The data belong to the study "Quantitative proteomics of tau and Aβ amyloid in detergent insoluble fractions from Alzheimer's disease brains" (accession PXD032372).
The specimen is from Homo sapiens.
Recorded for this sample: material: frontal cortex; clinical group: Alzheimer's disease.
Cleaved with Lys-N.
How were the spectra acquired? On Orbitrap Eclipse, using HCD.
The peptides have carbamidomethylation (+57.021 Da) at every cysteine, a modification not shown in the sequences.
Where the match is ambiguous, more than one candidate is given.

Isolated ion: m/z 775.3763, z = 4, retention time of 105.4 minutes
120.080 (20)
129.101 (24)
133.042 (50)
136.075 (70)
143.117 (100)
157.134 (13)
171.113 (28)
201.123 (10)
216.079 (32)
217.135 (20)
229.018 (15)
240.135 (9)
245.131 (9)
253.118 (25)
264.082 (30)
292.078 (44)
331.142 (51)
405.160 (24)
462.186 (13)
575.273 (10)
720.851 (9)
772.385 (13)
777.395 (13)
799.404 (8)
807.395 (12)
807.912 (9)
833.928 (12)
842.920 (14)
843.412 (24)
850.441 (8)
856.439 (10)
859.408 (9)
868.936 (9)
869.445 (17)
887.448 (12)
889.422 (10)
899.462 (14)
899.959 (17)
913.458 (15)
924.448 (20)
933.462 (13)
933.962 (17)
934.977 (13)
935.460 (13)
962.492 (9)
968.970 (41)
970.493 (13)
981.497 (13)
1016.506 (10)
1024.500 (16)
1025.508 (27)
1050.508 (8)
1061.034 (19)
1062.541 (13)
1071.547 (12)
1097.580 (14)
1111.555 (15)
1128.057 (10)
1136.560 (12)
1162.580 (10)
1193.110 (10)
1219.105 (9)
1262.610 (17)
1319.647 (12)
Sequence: AVCMLSNTTAIAEAWARLDHKFDLMYA (0.99)
PTMs: only the fixed ones; Formula: C137H212N36O40S3; Precursor mass error: -2.0 ppm; Share of listed intensity explained: 63%; Cleavages seen: 14 of 26; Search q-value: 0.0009; Precursor neutral mass: 3097.476 Da; Peptide ends: one end was not made by the enzyme; Stretches of unproven order: A1-V2, N7-T8, A14-D19, K21-M25, Y26-A27
Peak assignments:
120.080 (20) <imm. F>
129.101 (24) <?>
133.042 (50) <imm. C(cam)>
136.075 (70) <imm. Y>
143.117 (100) <a2>
157.134 (13) <?>
171.113 (28) <b2>
201.123 (10) <int LS>
216.079 (32) <?>
217.135 (20) <int ML-CO>
229.018 (15) <?>
240.135 (9) <?>
245.131 (9) <int ML>
253.118 (25) <y2>
264.082 (30) <int CM-CO>
292.078 (44) <int CM>
331.142 (51) <b3>
405.160 (24) <int CML>
462.186 (13) <b4>
575.273 (10) <b5>
720.851 (9) <?>
772.385 (13) <?>
777.395 (13) <?>
799.404 (8) <?>
807.395 (12) <?>
807.912 (9) <?>
833.928 (12) <?>
842.920 (14) <?>
843.412 (24) <?>
850.441 (8) <?>
856.439 (10) <?>
859.408 (9) <?>
868.936 (9) <y14²⁺>
869.445 (17) <y14²⁺ M+1>
887.448 (12) <y7>
889.422 (10) <?>
899.462 (14) <?>
899.959 (17) <?>
913.458 (15) <?>
924.448 (20) <y15-H2O²⁺>
933.462 (13) <y15²⁺>
933.962 (17) <y15²⁺ M+1>
934.977 (13) <?>
935.460 (13) <?>
962.492 (9) <?>
968.970 (41) <y16²⁺>
970.493 (13) <?>
981.497 (13) <?>
1016.506 (10) <y17-H2O²⁺>
1024.500 (16) <y8>
1025.508 (27) <y17²⁺>
1050.508 (8) <?>
1061.034 (19) <y18²⁺>
1062.541 (13) <?>
1071.547 (12) <?>
1097.580 (14) <?>
1111.555 (15) <y19²⁺>
1128.057 (10) <?>
1136.560 (12) <?>
1162.580 (10) <b11>
1193.110 (10) <?>
1219.105 (9) <y21²⁺>
1262.610 (17) <y22²⁺>
1319.647 (12) <?>